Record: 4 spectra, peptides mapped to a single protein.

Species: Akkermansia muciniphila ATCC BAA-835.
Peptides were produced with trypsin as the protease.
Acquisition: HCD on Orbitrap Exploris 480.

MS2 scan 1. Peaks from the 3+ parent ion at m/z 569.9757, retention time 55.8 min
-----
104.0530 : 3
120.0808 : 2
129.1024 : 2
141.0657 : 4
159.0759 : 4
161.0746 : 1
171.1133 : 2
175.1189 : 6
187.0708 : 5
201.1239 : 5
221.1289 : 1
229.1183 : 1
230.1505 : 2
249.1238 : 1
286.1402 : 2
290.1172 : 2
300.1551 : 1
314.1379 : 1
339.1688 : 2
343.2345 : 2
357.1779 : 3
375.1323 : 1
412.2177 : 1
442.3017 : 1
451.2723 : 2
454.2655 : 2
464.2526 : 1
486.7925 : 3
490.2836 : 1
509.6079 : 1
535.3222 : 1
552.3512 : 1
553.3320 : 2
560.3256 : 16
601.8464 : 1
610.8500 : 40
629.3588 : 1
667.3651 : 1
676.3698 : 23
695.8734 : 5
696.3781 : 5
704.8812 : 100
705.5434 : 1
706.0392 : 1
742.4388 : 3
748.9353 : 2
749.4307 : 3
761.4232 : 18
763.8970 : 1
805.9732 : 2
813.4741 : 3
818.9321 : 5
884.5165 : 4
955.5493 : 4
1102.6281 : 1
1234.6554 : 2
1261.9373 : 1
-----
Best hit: ADIGMTFAAALRAMLR, probability 99%
Matched peaks: [(104.0530, "Imm-M"), (120.0808, "Imm-F"), (159.0759, "a2"), (171.1133, "IG internal"), (175.1189, "y1"), (187.0708, "b2"), (201.1239, "DI-CO internal"), (221.1289, "TF-CO internal"), (229.1183, "DI internal"), (249.1238, "TF internal"), (286.1402, "DIG internal"), (290.1172, "GMT internal"), (300.1551, "b3"), (339.1688, "b4-H2O"), (357.1779, "b4"), (451.2723, "y8++"), (486.7925, "y9++"), (490.2836, "y4"), (560.3256, "y10++"), (601.8464, "y11-H2O++"), (610.8500, "y11++"), (629.3588, "y5-NH3"), (667.3651, "y12-H2O++"), (676.3698, "y12++"), (695.8734, "y13-H2O++"), (696.3781, "y13-H2O++ M+1"), (704.8812, "y13++"), (742.4388, "y6-NH3"), (761.4232, "y14++"), (813.4741, "y7-NH3"), (818.9321, "y15++"), (884.5165, "y8-NH3"), (955.5493, "y9-NH3"), (1102.6281, "y10-NH3")]

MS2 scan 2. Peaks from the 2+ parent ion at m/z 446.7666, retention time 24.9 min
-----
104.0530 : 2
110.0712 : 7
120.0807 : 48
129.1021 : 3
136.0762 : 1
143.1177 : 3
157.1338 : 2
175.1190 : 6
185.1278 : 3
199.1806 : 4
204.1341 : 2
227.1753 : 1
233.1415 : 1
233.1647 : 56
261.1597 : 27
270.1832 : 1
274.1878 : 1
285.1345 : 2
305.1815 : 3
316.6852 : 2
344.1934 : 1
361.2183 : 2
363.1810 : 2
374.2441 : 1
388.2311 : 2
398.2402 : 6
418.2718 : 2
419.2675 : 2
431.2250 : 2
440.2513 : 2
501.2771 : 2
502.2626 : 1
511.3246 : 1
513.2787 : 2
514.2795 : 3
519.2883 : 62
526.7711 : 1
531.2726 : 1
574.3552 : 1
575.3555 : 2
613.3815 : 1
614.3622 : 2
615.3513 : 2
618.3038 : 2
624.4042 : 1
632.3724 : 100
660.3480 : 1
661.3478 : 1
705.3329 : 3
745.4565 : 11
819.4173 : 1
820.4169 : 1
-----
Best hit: FLIASSVR, probability 99%
Matched peaks: [(120.0807, "Imm-F"), (157.1338, "IA-CO internal"), (175.1190, "y1"), (185.1278, "IA internal"), (199.1806, "LI-CO internal"), (227.1753, "LI internal"), (233.1647, "a2"), (261.1597, "b2"), (274.1878, "y2"), (344.1934, "y3-NH3"), (361.2183, "y3"), (374.2441, "b3"), (431.2250, "y4-NH3"), (501.2771, "y5-H2O"), (502.2626, "y5-NH3"), (519.2883, "y5"), (614.3622, "y6-H2O"), (615.3513, "y6-NH3"), (632.3724, "y6"), (745.4565, "y7")]
Probable co-eluting peptide: IRNEFTGVLTGK [z=3] - y2 204.1341, y3 305.1815, b4 513.2787, y6 574.3552, b5 660.3480

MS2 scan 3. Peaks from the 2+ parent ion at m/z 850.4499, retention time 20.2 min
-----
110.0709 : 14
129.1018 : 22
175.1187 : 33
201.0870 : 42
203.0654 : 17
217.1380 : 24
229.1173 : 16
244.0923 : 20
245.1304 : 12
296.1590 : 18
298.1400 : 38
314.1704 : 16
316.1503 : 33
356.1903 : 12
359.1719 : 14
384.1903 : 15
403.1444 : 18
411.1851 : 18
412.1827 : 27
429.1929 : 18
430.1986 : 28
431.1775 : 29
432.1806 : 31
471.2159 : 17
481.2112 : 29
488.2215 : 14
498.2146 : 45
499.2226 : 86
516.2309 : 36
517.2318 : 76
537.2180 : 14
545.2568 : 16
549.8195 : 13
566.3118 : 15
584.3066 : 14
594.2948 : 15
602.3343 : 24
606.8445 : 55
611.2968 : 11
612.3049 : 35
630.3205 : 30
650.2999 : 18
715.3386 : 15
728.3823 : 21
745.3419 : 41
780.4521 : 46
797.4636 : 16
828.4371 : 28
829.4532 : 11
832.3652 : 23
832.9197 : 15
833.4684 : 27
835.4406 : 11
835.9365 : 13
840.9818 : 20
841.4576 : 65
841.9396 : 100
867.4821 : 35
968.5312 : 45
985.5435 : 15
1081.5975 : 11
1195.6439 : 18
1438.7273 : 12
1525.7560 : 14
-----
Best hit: MINENLTSPQLRQR, probability 99%
Matched peaks: [(175.1187, "y1"), (217.1380, "a2"), (245.1304, "b2"), (359.1719, "b3"), (471.2159, "INEN internal"), (488.2215, "b4"), (549.8195, "y9++"), (606.8445, "y10++"), (715.3386, "b6"), (728.3823, "y12++"), (780.4521, "y6-NH3"), (797.4636, "y6"), (841.4576, "p-H2O++"), (841.9396, "p-NH3++"), (867.4821, "y7-NH3"), (968.5312, "y8-NH3"), (985.5435, "y8"), (1081.5975, "y9-NH3"), (1195.6439, "y10-NH3"), (1438.7273, "y12-NH3"), (1525.7560, "b13")]

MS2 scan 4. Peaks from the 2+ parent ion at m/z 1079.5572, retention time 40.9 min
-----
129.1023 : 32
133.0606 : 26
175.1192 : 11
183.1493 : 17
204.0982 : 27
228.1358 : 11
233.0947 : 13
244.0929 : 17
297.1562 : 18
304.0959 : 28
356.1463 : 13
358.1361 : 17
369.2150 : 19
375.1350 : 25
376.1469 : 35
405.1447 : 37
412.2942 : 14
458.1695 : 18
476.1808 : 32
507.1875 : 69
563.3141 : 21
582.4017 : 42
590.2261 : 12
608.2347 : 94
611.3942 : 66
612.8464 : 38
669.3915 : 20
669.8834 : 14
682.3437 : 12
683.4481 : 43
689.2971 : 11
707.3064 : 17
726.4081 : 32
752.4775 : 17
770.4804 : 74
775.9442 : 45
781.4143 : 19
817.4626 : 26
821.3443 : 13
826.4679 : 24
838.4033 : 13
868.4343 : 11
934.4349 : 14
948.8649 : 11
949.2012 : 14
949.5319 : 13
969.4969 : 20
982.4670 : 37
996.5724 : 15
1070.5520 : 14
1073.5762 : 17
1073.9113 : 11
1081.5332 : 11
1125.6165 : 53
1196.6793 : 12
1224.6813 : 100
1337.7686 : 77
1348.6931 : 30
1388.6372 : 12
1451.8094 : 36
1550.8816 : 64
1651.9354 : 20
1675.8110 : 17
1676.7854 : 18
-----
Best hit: KVLAGLTSPEEVLNVTMGDAN, probability 99%
Matched peaks: [(133.0606, "y1"), (204.0982, "y2"), (228.1358, "LN internal"), (233.0947, "TM internal"), (244.0929, "GDA internal"), (304.0959, "MGD internal"), (356.1463, "PEE internal"), (358.1361, "y4-H2O"), (375.1350, "MGDA internal"), (376.1469, "y4"), (405.1447, "TMGD internal"), (412.2942, "b4"), (507.1875, "y5"), (563.3141, "b11++"), (582.4017, "b6"), (590.2261, "y6-H2O"), (608.2347, "y6"), (612.8464, "b12++"), (669.3915, "b13++"), (682.3437, "PEEVLN internal"), (683.4481, "b7"), (689.2971, "y7-H2O"), (707.3064, "y7"), (726.4081, "b14++"), (752.4775, "b8-H2O"), (770.4804, "b8"), (775.9442, "b15++"), (817.4626, "b16-H2O++"), (821.3443, "y8"), (826.4679, "b16++"), (934.4349, "y9"), (969.4969, "b19-NH3++"), (996.5724, "b10"), (1070.5520, "p-H2O++"), (1125.6165, "b11"), (1224.6813, "b12"), (1337.7686, "b13"), (1388.6372, "y13"), (1451.8094, "b14"), (1550.8816, "b15"), (1651.9354, "b16")]

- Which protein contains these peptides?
  Type II secretion system protein E (Amuc_1586, B2ULL9).

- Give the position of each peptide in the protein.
  ADIGMTFAAALRAMLR (347-362), FLIASSVR (416-423), MINENLTSPQLRQR (497-510), KVLAGLTSPEEVLNVTMGDAN (526-546).

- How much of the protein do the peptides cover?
  Of the 546 residues in the protein, the peptides cover 59, or 11%.